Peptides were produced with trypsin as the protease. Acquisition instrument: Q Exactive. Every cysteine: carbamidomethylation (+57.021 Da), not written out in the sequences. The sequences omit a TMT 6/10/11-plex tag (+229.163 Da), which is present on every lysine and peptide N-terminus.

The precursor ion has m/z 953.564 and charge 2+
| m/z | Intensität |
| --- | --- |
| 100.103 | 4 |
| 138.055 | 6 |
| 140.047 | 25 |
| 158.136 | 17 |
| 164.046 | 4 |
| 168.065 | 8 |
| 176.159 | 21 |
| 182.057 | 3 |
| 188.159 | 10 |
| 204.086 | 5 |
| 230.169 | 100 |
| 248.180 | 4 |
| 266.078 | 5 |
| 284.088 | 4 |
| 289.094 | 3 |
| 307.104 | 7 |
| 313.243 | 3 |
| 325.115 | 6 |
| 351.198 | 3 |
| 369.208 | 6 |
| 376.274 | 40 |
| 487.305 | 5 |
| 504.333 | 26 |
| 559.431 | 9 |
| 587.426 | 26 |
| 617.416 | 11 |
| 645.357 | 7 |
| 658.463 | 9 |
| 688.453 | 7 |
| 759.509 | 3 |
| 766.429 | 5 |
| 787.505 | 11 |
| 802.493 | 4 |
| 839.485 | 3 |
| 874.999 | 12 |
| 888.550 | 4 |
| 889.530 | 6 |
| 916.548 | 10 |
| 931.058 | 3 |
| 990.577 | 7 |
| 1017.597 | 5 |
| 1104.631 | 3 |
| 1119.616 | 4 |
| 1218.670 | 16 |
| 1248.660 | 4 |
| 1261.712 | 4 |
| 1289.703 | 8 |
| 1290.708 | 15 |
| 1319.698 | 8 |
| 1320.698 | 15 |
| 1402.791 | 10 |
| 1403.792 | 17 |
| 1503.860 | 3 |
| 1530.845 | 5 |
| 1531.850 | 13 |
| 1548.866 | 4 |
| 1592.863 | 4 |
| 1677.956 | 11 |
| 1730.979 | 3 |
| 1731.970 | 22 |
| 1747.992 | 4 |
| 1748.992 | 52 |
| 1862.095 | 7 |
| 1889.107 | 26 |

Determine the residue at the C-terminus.
Lysine (K)

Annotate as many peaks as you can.
- 376.27: y1
- 504.33: y2
- 617.42: y3
- 688.45: y4
- 802.49: y5
- 889.53: y6
- 990.58: y7
- 1119.62: y8
- 1248.66: y9
- 1319.70: y10
- 587.43: b1
- 658.46: b2
- 787.51: b3
- 916.55: b4
- 1017.60: b5
- 1104.63: b6
- 1218.67: b7
- 1289.70: b8
- 645.36: b8^2
- 1402.79: b9
- 1530.85: b10
- 487.31: y2-17
- 559.43: a1
- 759.51: a3
- 888.55: a4
- 1261.71: a8
- 230.17: tag ion
- 1403.79: b9 isotope

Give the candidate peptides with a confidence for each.
- KAEETSNALQK: almost certain, 99%

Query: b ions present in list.
b1, b2, b3, b4, b5, b6, b7, b8, b9 and b10.

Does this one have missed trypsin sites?
n = 1; after K1.